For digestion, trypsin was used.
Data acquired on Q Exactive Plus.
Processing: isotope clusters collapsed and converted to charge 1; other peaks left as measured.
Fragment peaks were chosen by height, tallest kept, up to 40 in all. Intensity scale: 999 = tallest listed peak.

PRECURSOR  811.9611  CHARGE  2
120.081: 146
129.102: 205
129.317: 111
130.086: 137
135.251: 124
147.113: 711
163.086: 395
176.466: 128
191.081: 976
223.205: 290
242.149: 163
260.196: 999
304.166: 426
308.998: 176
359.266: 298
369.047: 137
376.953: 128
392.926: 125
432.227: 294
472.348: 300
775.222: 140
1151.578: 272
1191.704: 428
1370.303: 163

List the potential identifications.
[+43.0058]-FLQLTKFDDLVLK (high, 90%)

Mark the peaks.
{"y1": 147.11, "y2": 260.20, "y3": 359.27, "y4": 472.35, "y10": 1191.70, "b1": 191.08, "b2": 304.17, "b3": 432.23, "b9": 1151.58, "y1-H2O": 129.10, "y1-NH3": 130.09, "a1": 163.09, "int LQ": 242.15, "Imm-F": 120.08}

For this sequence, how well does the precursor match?
Theoretical m/z 811.9612; mass error -0.2 ppm.

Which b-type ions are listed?
b1, b2, b3 and b9.